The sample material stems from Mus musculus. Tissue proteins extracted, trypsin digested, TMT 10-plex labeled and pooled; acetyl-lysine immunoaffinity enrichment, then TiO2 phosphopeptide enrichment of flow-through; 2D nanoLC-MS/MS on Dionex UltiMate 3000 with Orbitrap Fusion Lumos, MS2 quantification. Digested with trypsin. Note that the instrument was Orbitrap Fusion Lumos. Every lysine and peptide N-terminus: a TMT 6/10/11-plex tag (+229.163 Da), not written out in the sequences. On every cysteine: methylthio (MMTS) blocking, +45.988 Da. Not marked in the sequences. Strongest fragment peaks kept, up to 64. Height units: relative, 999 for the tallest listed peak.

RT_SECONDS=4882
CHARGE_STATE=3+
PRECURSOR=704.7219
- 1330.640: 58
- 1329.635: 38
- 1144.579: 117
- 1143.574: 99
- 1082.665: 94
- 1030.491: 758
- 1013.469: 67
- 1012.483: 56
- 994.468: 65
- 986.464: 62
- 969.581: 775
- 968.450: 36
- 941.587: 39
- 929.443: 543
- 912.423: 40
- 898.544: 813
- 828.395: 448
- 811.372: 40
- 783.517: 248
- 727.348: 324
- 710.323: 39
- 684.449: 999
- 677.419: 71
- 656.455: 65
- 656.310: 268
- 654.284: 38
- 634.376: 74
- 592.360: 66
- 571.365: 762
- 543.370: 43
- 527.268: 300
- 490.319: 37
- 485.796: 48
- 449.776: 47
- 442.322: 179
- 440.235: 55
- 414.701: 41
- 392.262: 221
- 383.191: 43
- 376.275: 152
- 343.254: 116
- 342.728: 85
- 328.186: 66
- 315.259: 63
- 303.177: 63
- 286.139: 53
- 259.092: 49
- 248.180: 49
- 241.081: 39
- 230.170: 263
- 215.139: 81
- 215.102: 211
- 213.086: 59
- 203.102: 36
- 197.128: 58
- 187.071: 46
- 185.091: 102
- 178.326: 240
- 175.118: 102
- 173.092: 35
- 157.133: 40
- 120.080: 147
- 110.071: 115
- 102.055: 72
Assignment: IVEIVDAITTTAQ[Deamidated]SHQR - almost certain
PTMs: deamidation on Q13; Molecular formula: C88[13C]4H155N24[15N]O31; Calculated monoisotopic mass: 2111.1425 Da; Precursor error: +0.6 ppm; Backbone bonds with an ion: 16 of 16; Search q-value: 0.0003; Source protein: ATP-dependent 6-phosphofructokinase, muscle type (Pfkm, P47857); Protein positions: 185-201; Order not fixed by the main ion series: none
Peaks accounted for: y1 (175.12) | y2 (303.18) | y3 (440.24) | y4 (527.27) | y5 (656.31) | y6 (727.35) | y7 (828.40) | y7++ (414.70) | y8 (929.44) | y9 (1030.49) | y10 (1143.57) | y12 (1329.64) | b1 (343.25) | b2 (442.32) | b3 (571.37) | b4 (684.45) | b5 (783.52) | b6 (898.54) | b7 (969.58) | b8 (1082.67) | y6-NH3 (710.32) | y7-NH3 (811.37) | y8-NH3 (912.42) | y9-H2O (1012.48) | y9-NH3 (1013.47) | a1 (315.26) | a3 (543.37) | a4 (656.46) | a7 (941.59) | internal TA (173.09) | internal TT-H2O (185.09) | internal DA (187.07) | internal IT-H2O (197.13) | internal TT (203.10) | internal VD (215.10) | internal IT (215.14) | internal VDA (286.14) | internal IVD (328.19) | immonium E (102.06) | immonium H (110.07) | intact tag (230.17) | y10 M+1 (1144.58) | y12 M+1 (1330.64)